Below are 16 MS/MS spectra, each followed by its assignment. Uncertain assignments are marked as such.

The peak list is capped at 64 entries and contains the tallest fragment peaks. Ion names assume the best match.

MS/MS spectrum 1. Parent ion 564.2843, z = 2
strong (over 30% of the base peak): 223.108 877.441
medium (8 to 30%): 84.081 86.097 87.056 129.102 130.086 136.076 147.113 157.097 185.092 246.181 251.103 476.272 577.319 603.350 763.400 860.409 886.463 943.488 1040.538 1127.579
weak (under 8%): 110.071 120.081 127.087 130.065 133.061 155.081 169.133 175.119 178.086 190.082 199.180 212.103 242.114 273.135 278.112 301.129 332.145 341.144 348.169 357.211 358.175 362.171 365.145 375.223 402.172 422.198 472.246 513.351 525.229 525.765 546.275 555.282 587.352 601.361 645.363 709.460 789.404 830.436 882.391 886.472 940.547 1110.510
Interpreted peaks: 147.113 -> y1, 246.181 -> y2, 603.350 -> y5, 789.404 -> y7, 886.463 -> y8, 943.488 -> y9, 472.246 -> y9 2+, 1040.538 -> y10, 185.092 -> b2, 242.114 -> b3, 525.229 -> b6, 882.391 -> b9, 129.102 -> y1-H2O, 130.086 -> y1-NH3, 157.097 -> a2, 555.282 -> precursor-H2O 2+, 212.103 -> int(GPG), 341.144 -> int(GPGE), 358.175 -> int(P[+15.9949]PF), 84.081 -> immonium K-NH3, 120.081 -> immonium F
Peptide: SPGPGEP[+15.9949]PFVK
P(correct): 0.20
Next best: SPGPGEPP[+15.9949]FVK [0.20]; anything else [0.60]

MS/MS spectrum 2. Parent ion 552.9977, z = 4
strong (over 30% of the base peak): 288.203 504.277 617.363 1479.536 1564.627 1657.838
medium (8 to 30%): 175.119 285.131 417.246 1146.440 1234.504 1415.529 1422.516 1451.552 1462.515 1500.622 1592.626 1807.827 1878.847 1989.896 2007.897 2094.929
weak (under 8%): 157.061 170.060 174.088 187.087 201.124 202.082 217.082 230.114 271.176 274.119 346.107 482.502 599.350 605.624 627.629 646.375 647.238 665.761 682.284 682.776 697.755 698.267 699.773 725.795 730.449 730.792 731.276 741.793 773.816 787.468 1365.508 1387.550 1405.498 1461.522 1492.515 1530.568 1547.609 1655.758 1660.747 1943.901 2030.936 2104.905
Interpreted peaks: 175.119 -> y1, 288.203 -> y2, 417.246 -> y3, 504.277 -> y4, 617.363 -> y5, 730.449 -> y6, 787.468 -> y7, 1660.747 -> y15, 1807.827 -> y16, 1878.847 -> y17, 2007.897 -> y18, 2094.929 -> y19, 202.082 -> b2, 1422.516 -> b13, 1479.536 -> b14, 1592.626 -> b15, 271.176 -> y2-NH3, 599.350 -> y5-H2O, 1943.901 -> y18-CH4SO, 1989.896 -> y18-H2O, 2030.936 -> y19-CH4SO, 1405.498 -> b13-NH3, 1461.522 -> b14-H2O, 1462.515 -> b14-NH3, 174.088 -> a2, 1451.552 -> a14, 1564.627 -> a15, 201.124 -> int(SI), 217.082 -> int(SE)
Peptide: NSEAFSSNSIAM[+15.9949]EGILSELR + a calcium ion in place of two protons (+37.947 Da) (site open)
P(correct): 0.90

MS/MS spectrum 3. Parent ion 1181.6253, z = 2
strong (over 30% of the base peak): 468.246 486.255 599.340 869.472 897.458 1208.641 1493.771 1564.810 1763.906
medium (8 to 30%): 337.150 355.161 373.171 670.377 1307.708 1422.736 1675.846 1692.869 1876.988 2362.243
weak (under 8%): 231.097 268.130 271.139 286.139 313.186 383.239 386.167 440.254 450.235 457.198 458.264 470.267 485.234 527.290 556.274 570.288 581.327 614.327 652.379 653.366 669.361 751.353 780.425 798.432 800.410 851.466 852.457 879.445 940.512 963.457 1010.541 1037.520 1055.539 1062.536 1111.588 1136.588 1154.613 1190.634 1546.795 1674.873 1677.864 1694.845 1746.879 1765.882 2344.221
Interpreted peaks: 383.239 -> y3, 470.267 -> y4, 527.290 -> y5, 614.327 -> y6, 800.410 -> y7, 897.458 -> y8, 1010.541 -> y9, 1111.588 -> y10, 1208.641 -> y11, 1307.708 -> y12, 1422.736 -> y13, 1493.771 -> y14, 1564.810 -> y15, 1692.869 -> y16, 1763.906 -> y17, 1876.988 -> y18, 286.139 -> b3, 373.171 -> b4, 486.255 -> b5, 599.340 -> b6, 670.377 -> b7, 798.432 -> b8, 869.472 -> b9, 940.512 -> b10, 1055.539 -> b11, 1154.613 -> b12, 879.445 -> y8-H2O, 1190.634 -> y11-H2O, 1546.795 -> y15-H2O, 1674.873 -> y16-H2O, 1675.846 -> y16-NH3, 1746.879 -> y17-NH3, 268.130 -> b3-H2O, 355.161 -> b4-H2O, 468.246 -> b5-H2O, 581.327 -> b6-H2O, 780.425 -> b8-H2O, 851.466 -> b9-H2O, 1037.520 -> b11-H2O, 1136.588 -> b12-H2O, 458.264 -> a5, 2362.243 -> precursor, 271.139 -> int(AQA), 313.186 -> int(IAQ), 386.167 -> int(QAAD)
Peptide: [+27.9949]-IGSSLIAQAADVPTLPWSGSHVK
P(correct): 0.90
Matched intensity: 92%
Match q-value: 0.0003
Stretches of unproven order: I1-S3, H21-K23

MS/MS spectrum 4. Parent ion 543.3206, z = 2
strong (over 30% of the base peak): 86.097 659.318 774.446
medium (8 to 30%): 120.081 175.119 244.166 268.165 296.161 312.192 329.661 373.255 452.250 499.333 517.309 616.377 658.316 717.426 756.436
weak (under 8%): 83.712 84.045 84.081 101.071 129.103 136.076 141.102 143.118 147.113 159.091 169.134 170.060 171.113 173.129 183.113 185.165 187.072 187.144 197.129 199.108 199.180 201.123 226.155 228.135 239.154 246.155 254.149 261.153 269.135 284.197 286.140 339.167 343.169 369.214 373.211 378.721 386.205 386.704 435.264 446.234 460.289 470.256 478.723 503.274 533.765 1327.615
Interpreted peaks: 175.119 -> y1, 246.155 -> y2, 460.289 -> y4, 517.309 -> y5, 616.377 -> y6, 717.426 -> y7, 774.446 -> y8, 199.108 -> b2, 312.192 -> b3, 369.214 -> b4, 470.256 -> b5, 756.436 -> y8-H2O, 378.721 -> y8-H2O 2+, 435.264 -> y9-H2O 2+, 452.250 -> b5-H2O, 171.113 -> a2, 284.197 -> a3, 173.129 -> int(TV-CO), 183.113 -> int(TV-H2O), 201.123 -> int(TV), 86.097 -> immonium L/I
Peptide: [+27.9949]-GLLGTVGTIAR
P(correct): 0.85
Next best: anything else [0.15]
Matched intensity: 50%
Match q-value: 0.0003
Stretches of unproven order: G1-L2, T8-I9

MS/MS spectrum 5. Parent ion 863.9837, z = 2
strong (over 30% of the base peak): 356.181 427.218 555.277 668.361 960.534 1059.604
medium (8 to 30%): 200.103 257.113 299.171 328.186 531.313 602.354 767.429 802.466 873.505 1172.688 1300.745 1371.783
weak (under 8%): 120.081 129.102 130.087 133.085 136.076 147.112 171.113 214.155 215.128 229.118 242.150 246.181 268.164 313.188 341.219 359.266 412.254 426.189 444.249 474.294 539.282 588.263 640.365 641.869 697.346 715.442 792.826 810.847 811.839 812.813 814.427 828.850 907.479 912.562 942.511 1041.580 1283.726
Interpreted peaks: 147.112 -> y1, 246.181 -> y2, 359.266 -> y3, 474.294 -> y4, 531.313 -> y5, 602.354 -> y6, 802.466 -> y8, 873.505 -> y9, 960.534 -> y10, 1059.604 -> y11, 1172.688 -> y12, 1300.745 -> y13, 1371.783 -> y14, 257.113 -> b2, 356.181 -> b3, 427.218 -> b4, 555.277 -> b5, 668.361 -> b6, 767.429 -> b7, 129.102 -> y1-H2O, 130.087 -> y1-NH3, 1283.726 -> y13-NH3, 641.869 -> y13-H2O 2+, 229.118 -> a2, 328.186 -> a3, 640.365 -> a6, 171.113 -> int(VA), 200.103 -> int(AQ), 214.155 -> int(QI-CO), 242.150 -> int(QI), 299.171 -> int(VAQ), 313.188 -> int(AQI), 341.219 -> int(QIV), 412.254 -> int(IVAQ)
Peptide: [+27.9949]-DIVAQIVSASIAGDIVK
P(correct): 0.90
Matched intensity: 92%
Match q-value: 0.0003
Stretches of unproven order: D1-I2, S10-I11

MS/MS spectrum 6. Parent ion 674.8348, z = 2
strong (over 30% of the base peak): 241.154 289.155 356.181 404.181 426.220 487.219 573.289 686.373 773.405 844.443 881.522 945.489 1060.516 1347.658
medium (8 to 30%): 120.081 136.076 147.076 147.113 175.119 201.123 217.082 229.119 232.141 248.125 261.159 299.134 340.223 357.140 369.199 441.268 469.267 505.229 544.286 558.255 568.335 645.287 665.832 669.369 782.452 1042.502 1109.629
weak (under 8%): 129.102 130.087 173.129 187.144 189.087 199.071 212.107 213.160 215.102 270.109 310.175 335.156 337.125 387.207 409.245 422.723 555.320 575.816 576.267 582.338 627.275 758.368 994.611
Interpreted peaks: 175.119 -> y1, 232.141 -> y2, 369.199 -> y3, 426.220 -> y4, 573.289 -> y5, 686.373 -> y6, 773.405 -> y7, 387.207 -> y7 2+, 844.443 -> y8, 422.723 -> y8 2+, 945.489 -> y9, 1060.516 -> y10, 289.155 -> b2, 404.181 -> b3, 505.229 -> b4, 576.267 -> b5, 1042.502 -> y10-H2O, 487.219 -> b4-H2O, 558.255 -> b5-H2O, 645.287 -> b6-H2O, 758.368 -> b7-H2O, 261.159 -> a2, 665.832 -> precursor-H2O 2+, 173.129 -> int(SI-CO), 189.087 -> int(DT-CO), 199.071 -> int(DT-H2O), 201.123 -> int(SI), 217.082 -> int(DT), 229.119 -> int(ID), 120.081 -> immonium F
Peptide: [+27.9949]-FIDTASIFGHGR
P(correct): 0.85
Next best: anything else [0.15]
Matched intensity: 66%
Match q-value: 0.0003
Stretches of unproven order: F1-I2

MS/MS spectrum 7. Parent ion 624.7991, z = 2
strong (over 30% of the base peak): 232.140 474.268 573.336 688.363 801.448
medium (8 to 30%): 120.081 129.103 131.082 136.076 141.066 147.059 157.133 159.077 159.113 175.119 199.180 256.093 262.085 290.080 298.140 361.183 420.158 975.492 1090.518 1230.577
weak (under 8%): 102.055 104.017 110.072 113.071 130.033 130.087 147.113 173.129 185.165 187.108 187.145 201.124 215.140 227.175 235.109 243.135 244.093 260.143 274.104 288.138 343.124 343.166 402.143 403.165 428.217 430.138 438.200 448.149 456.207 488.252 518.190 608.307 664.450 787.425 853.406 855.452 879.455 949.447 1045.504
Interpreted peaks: 175.119 -> y1, 232.140 -> y2, 361.183 -> y3, 474.268 -> y4, 573.336 -> y5, 688.363 -> y6, 801.448 -> y7, 975.492 -> y8, 488.252 -> y8 2+, 1090.518 -> y9, 159.077 -> b2, 274.104 -> b3, 448.149 -> b4, 141.066 -> b2-H2O, 256.093 -> b3-H2O, 430.138 -> b4-H2O, 131.082 -> a2, 420.158 -> a4, 215.140 -> int(LE-CO), 243.135 -> int(LE), 260.143 -> int(C[+71.0371]L-CO), 262.085 -> int(DC[+71.0371]-CO), 288.138 -> int(C[+71.0371]L), 290.080 -> int(DC[+71.0371]), 403.165 -> int(DC[+71.0371]L), 518.190 -> int(DC[+71.0371]LD), 102.055 -> immonium E
Peptide: GTDC[+71.0371]LDVLEGR
P(correct): 0.90
Matched intensity: 69%
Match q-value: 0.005
Stretches of unproven order: G1-T2

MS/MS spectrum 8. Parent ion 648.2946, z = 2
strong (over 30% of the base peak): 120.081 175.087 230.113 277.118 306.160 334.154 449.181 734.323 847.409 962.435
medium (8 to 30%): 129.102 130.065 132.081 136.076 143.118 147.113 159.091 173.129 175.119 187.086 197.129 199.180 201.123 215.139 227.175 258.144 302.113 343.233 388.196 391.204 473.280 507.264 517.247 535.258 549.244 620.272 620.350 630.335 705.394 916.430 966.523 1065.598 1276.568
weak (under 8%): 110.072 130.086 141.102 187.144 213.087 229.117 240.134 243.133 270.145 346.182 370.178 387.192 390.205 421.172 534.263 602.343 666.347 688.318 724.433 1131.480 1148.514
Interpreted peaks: 175.119 -> y1, 549.244 -> y4, 734.323 -> y6, 847.409 -> y7, 962.435 -> y8, 1148.514 -> y9, 334.154 -> b2, 449.181 -> b3, 1131.480 -> y9-NH3, 306.160 -> a2, 201.123 -> int(DI-CO), 229.117 -> int(DI), 302.113 -> int(WD), 120.081 -> immonium F, 159.091 -> immonium W
Peptide: FWDINAS[+27.9949]C[+57.0215]VR
P(correct): 0.90
Matched intensity: 45%
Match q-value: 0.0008
Stretches of unproven order: N5-A6, S7-V9

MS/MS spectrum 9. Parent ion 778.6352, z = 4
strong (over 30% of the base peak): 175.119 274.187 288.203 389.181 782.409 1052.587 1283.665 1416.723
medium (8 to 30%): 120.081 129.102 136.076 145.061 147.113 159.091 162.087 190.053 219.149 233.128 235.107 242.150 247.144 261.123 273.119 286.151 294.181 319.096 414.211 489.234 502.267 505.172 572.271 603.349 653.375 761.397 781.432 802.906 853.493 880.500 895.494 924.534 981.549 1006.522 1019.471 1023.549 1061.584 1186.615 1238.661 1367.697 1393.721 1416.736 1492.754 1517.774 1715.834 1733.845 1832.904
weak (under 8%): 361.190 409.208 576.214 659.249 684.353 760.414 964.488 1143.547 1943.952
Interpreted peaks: 175.119 -> y1, 274.187 -> y2, 603.349 -> y5, 853.493 -> y7, 924.534 -> y8, 1061.584 -> y9, 1416.723 -> y12, 1517.774 -> y13, 802.906 -> y14 2+, 1733.845 -> y15, 1832.904 -> y16, 247.144 -> b2, 1715.834 -> y15-H2O, 1943.952 -> y17-NH3, 1019.471 -> b8-H2O, 219.149 -> a2, 414.211 -> int(IWN), 120.081 -> immonium F, 159.091 -> immonium W
Peptide: VFIWNM[+15.9949]ETLQVESTPEEHAHIITDVR isolated at M+1
P(correct): 0.75
Next best: VFIW[+15.9949]NMETLQVESTPEEHAHIITDVR isolated at M+1 [0.10]; anything else [0.15]

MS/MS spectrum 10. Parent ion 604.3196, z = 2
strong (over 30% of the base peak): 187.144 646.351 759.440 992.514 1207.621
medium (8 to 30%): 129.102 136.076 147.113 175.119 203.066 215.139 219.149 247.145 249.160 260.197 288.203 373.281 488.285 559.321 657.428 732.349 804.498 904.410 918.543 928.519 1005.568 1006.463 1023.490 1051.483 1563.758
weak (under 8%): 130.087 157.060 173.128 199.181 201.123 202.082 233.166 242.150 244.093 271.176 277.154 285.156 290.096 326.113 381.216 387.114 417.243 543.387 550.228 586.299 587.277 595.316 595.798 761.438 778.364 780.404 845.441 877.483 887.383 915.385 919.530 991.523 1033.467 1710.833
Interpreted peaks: 147.113 -> y1, 260.197 -> y2, 373.281 -> y3, 543.387 -> y5, 657.428 -> y6, 804.498 -> y7, 918.543 -> y8, 1005.568 -> y9, 203.066 -> b2, 290.096 -> b3, 129.102 -> y1-H2O, 130.087 -> y1-NH3, 387.114 -> b4-NH3, 595.316 -> precursor-H2O 2+
Peptide: SN[+0.9840]SNFNAVILK
P(correct): 0.99
Matched intensity: 19%
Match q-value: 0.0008
Stretches of unproven order: S1-N2, A7-V8

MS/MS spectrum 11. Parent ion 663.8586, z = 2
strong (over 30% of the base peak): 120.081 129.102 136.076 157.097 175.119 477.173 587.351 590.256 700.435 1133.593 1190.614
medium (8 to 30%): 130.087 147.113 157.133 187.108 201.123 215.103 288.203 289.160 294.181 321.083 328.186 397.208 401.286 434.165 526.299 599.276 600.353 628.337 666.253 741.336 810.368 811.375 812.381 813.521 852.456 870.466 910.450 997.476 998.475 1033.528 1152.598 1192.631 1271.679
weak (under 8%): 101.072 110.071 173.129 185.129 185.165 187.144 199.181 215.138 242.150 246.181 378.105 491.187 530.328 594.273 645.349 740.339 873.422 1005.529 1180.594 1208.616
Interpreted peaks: -
Peptide: unidentified

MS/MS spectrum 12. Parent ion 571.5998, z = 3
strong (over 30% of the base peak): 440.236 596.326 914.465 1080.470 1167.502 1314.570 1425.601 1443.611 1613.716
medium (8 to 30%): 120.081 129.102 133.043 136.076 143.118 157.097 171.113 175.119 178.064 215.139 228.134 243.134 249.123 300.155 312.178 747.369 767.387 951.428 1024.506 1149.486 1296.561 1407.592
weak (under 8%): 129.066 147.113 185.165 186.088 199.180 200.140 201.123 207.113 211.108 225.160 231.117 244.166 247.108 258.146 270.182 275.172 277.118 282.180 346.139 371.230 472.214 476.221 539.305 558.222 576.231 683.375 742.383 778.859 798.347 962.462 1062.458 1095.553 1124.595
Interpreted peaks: 175.119 -> y1, 312.178 -> y2, 440.236 -> y3, 539.305 -> y4, 596.326 -> y5, 951.428 -> y8, 476.221 -> y8 2+, 1080.470 -> y9, 1167.502 -> y10, 1314.570 -> y11, 1443.611 -> y12, 778.859 -> y13 2+, 1613.716 -> y14, 157.097 -> b2, 270.182 -> b3, 1062.458 -> y9-H2O, 1149.486 -> y10-H2O, 1296.561 -> y11-H2O, 1425.601 -> y12-H2O, 129.102 -> a2, 143.118 -> int(GI-CO), 171.113 -> int(GI), 200.140 -> int(VQ-CO), 215.139 -> int(IE-CO), 228.134 -> int(VQ), 243.134 -> int(IE), 249.123 -> int(EF-CO), 277.118 -> int(EF), 300.155 -> int(GIE), 120.081 -> immonium F
Peptide: VGIEFSED[-18.0106]EEGVQHR
P(correct): 0.60
Next best: VGIEFSEDE[-18.0106]EGVQHR [0.15]; VGIEFSEDEE[-18.0106]GVQHR [0.15]

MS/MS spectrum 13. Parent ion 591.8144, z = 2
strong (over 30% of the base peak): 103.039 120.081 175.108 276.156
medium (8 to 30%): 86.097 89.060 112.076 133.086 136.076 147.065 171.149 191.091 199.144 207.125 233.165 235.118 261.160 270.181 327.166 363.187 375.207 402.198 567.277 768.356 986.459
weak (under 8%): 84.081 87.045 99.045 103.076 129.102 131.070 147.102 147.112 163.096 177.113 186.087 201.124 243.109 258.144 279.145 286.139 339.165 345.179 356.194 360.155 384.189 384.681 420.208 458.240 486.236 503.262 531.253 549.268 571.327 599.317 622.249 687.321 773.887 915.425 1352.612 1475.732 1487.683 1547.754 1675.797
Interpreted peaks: 175.108 -> y1, 276.156 -> y2, 363.187 -> y3, 420.208 -> y4, 567.277 -> y5, 261.160 -> b2, 375.207 -> b3, 503.262 -> b5, 258.144 -> y2-H2O, 345.179 -> y3-H2O, 402.198 -> y4-H2O, 549.268 -> y5-H2O, 486.236 -> b5-NH3, 599.317 -> b6-NH3, 233.165 -> a2, 243.109 -> int(NAG), 356.194 -> int(LNAG), 86.097 -> immonium L/I, 120.081 -> immonium F
Peptide: FLNAGIFGSTK[+27.9949]
P(correct): 0.80
Next best: FLNAGIFGST[+27.9949]K [0.05]

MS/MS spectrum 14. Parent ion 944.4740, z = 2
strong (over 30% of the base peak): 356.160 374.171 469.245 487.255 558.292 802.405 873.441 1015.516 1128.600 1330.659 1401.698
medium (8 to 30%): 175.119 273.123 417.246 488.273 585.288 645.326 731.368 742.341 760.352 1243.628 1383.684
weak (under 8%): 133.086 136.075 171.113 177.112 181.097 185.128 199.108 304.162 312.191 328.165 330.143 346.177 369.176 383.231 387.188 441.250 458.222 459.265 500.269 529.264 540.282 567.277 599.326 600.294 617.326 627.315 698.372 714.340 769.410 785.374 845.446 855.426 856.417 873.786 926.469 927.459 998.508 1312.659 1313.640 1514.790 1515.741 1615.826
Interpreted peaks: 175.119 -> y1, 304.162 -> y2, 417.246 -> y3, 617.326 -> y5, 731.368 -> y6, 802.405 -> y7, 1128.600 -> y11, 1243.628 -> y12, 1330.659 -> y13, 1401.698 -> y14, 1514.790 -> y15, 1615.826 -> y16, 273.123 -> b2, 374.171 -> b3, 487.255 -> b4, 558.292 -> b5, 645.326 -> b6, 760.352 -> b7, 873.441 -> b8, 1015.516 -> b10, 600.294 -> y5-NH3, 714.340 -> y6-NH3, 785.374 -> y7-NH3, 856.417 -> y8-NH3, 927.459 -> y9-NH3, 1312.659 -> y13-H2O, 1313.640 -> y13-NH3, 1383.684 -> y14-H2O, 356.160 -> b3-H2O, 469.245 -> b4-H2O, 540.282 -> b5-H2O, 627.315 -> b6-H2O, 742.341 -> b7-H2O, 855.426 -> b8-H2O, 926.469 -> b9-H2O, 346.177 -> a3, 845.446 -> a8, 171.113 -> int(PT-CO), 181.097 -> int(PT-H2O), 185.128 -> int(LA), 199.108 -> int(PT), 312.191 -> int(PTL), 383.231 -> int(PTLA), 387.188 -> int(LASD), 585.288 -> int(PTLASD)
Peptide: [+27.9949]-FPTLASDIAAAANEALER
P(correct): 0.90
Matched intensity: 93%
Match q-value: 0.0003
Stretches of unproven order: F1-P2, E14-A15

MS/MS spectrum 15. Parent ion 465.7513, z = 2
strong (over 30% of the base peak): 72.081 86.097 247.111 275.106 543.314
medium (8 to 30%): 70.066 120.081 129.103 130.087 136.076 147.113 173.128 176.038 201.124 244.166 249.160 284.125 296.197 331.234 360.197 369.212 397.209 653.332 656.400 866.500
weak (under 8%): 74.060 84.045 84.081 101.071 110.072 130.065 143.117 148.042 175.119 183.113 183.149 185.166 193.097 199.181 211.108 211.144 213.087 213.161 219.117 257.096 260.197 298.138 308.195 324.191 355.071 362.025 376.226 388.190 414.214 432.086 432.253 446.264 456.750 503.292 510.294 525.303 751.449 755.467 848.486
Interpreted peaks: 147.113 -> y1, 260.197 -> y2, 331.234 -> y3, 446.264 -> y4, 543.314 -> y5, 656.400 -> y6, 755.467 -> y7, 176.038 -> b1, 275.106 -> b2, 388.190 -> b3, 129.103 -> y1-H2O, 130.087 -> y1-NH3, 525.303 -> y5-H2O, 211.108 -> b2-CH4SO, 257.096 -> b2-H2O, 324.191 -> b3-CH4SO, 148.042 -> a1, 247.111 -> a2, 360.197 -> a3, 456.750 -> precursor-H2O 2+, 183.149 -> int(IP-CO), 185.166 -> int(VI-CO), 211.144 -> int(IP), 213.087 -> int(PD), 213.161 -> int(VI), 284.125 -> int(PDA), 397.209 -> int(IPDA), 70.066 -> immonium P, 72.081 -> immonium V, 84.081 -> immonium K-NH3, 86.097 -> immonium L/I
Peptide: [+27.9949]-M[+15.9949]VIPDALK
P(correct): 0.90
Matched intensity: 72%
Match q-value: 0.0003
Stretches of unproven order: none

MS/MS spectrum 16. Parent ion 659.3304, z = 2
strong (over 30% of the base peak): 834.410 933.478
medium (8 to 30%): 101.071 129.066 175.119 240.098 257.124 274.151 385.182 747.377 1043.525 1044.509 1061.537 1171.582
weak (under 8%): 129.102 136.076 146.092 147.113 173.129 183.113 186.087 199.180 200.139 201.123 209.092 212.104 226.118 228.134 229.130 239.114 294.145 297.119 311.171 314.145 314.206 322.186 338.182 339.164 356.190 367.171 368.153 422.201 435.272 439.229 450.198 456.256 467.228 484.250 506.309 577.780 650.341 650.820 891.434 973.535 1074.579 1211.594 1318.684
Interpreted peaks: 175.119 -> y1, 322.186 -> y2, 435.272 -> y3, 506.309 -> y4, 747.377 -> y7, 834.410 -> y8, 933.478 -> y9, 1061.537 -> y10, 129.066 -> b2, 257.124 -> b3, 385.182 -> b4, 484.250 -> b5, 1043.525 -> y10-H2O, 1044.509 -> y10-NH3, 1171.582 -> y11-H2O, 239.114 -> b3-H2O, 240.098 -> b3-NH3, 367.171 -> b4-H2O, 368.153 -> b4-NH3, 467.228 -> b5-NH3, 101.071 -> a2, 229.130 -> a3, 456.256 -> a5, 650.820 -> precursor-NH3 2+, 186.087 -> int(GQ), 200.139 -> int(QV-CO), 228.134 -> int(QV), 314.145 -> int(GQQ), 356.190 -> int(QQV)
Peptide: AGQQVSD[-18.0106]GSALFR
P(correct): 0.75
Next best: AGQQVSDGS[-18.0106]ALFR [0.10]

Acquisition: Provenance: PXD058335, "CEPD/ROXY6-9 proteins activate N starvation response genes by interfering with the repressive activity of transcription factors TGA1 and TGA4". Organism(s): Arabidopsis thaliana. Roots labeled with 150 µM biotin for 1 h; streptavidin bead enrichment of biotinylated proteins, SDS-PAGE in-gel trypsin digest, C18 StageTip cleanup; nanoLC-MS/MS on Q Exactive HF, DDA top10 HCD. Peptides were produced with trypsin as the protease. Spectra from Q Exactive HF. Fragments with a clear isotope pattern were recalculated as singly charged ions.